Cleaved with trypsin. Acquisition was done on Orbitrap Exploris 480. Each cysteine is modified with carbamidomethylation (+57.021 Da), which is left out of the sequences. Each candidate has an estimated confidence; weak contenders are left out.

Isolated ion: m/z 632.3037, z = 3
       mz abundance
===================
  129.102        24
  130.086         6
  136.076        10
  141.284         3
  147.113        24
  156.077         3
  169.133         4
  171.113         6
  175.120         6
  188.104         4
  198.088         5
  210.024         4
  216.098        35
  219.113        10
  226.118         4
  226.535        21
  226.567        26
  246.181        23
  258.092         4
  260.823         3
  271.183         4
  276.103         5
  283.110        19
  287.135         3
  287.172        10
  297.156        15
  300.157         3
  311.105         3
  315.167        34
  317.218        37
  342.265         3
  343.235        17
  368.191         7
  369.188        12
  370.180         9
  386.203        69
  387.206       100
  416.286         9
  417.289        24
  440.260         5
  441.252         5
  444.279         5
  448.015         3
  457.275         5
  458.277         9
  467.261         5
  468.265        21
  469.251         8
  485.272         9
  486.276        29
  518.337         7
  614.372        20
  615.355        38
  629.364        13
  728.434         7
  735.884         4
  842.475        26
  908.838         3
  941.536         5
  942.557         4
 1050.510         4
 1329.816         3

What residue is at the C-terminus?
K, that is, lysine.

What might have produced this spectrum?
M(+15.99)YDNDGNKVNVGQTPVK
Certainty: firm
Close rivals: n/a

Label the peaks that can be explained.
842.475 is y8 | 147.113 is y1 | 129.102 is y1-H2O | 246.181 is y2 | 283.110 is a2 | 343.235 is y3 | 629.364 is y6 | 136.076 is imm. Y | 728.434 is y7 | 130.086 is y1-NH3 | 941.536 is y9 | 444.279 is y4 | 311.105 is b2

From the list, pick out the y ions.
y1, y2, y3, y4, y6, y7, y8 and y9.